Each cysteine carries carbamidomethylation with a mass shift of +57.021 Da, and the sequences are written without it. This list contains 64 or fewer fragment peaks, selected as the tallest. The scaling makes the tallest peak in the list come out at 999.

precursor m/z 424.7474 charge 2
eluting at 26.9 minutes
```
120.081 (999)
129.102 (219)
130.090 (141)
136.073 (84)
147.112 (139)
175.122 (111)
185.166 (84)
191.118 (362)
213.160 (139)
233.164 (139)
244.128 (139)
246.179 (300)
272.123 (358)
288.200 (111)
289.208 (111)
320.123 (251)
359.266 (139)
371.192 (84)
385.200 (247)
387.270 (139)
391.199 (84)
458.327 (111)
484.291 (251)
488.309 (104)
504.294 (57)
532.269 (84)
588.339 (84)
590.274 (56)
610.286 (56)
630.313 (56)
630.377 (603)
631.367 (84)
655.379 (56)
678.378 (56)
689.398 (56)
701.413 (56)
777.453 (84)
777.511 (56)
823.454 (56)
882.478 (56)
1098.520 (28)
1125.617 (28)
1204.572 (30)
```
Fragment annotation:
147.112 y1 +K
246.179 y2 +V
359.266 y3 +I
458.327 y4 +V
630.377 y6 +GD
777.453 y7 +F
129.102 y1-H2O
191.118 a2
213.160 int. VI
272.123 int. GDV
320.123 int. FGD
120.081 Imm-F
Candidates, best first: {"AFGDVIVK": "secure, 99%"}
PTMs: none; Calculated mass: 847.4804 Da; Error: -0.1 ppm; Share of listed intensity explained: 57%; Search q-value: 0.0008

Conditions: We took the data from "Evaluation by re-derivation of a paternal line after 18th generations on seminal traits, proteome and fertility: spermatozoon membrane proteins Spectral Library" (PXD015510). Derived from Oryctolagus cuniculus cuniculus. Experimental condition: strain: paternal line R; material: spermatozoa. The digest was prepared with trypsin. MS/MS acquired on TripleTOF 5600.